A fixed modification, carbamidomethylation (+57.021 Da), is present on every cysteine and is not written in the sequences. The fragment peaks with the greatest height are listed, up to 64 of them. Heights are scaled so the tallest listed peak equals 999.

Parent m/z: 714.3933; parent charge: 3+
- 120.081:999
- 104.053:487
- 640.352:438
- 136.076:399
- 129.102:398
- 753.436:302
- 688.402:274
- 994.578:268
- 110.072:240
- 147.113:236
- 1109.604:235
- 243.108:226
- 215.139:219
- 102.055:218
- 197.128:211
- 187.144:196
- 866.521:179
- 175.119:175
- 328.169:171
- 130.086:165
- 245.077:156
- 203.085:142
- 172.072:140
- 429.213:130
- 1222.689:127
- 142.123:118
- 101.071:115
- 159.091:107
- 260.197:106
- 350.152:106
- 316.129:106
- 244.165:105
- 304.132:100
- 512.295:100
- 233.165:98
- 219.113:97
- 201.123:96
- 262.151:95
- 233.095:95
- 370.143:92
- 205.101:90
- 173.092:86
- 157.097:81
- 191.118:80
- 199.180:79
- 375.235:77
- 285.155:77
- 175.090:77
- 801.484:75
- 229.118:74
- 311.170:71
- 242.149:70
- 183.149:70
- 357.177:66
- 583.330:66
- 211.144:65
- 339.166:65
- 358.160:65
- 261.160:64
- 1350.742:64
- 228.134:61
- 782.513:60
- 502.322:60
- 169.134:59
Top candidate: LTMAFLNGALDGALLGAHLSR (0.99)
Modifications: none
Elemental formula: C95H157N27O27S
Explained intensity: 64%
Bonds covered: 13 of 20
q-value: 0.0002
Measured neutral mass: 2140.158 Da
Order not fixed by the main ion series: L1-T2, M3-N7, G8-A9, G12-A13
Peak identities: y1 +R = 175.12 | y2 +S = 262.15 | y3 +L = 375.24 | y4 +H = 512.30 | y5 +A = 583.33 | y6 +G = 640.35 | y7 +L = 753.44 | y8 +L = 866.52 | y10 +GA = 994.58 | y11 +D = 1109.60 | y12 +L = 1222.69 | y14 +GA = 1350.74 | b2 +LT = 215.14 | b2-H2O = 197.13 | b3-H2O = 328.17 | a2 = 187.14 | NG internal = 172.07 | MA-CO internal = 175.09 | AF-CO internal = 191.12 | LS internal = 201.12 | MA internal = 203.09 | TM-CO internal = 205.10 | AF internal = 219.11 | LN internal = 228.13 | LD internal = 229.12 | TM internal = 233.10 | FL-CO internal = 233.17 | GAL internal = 242.15 | NGA internal = 243.11 | FL internal = 261.16 | LNG internal = 285.16 | TMA internal = 304.13 | MAF internal = 350.15 | GALD internal = 357.18 | immonium M = 104.05 | immonium H = 110.07 | immonium F = 120.08

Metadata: The sample was taken from Rattus norvegicus. Sample conditions: method: nanoLC-MS/MS, data-dependent acquisition, label-free. Peptides were produced with trypsin as the protease.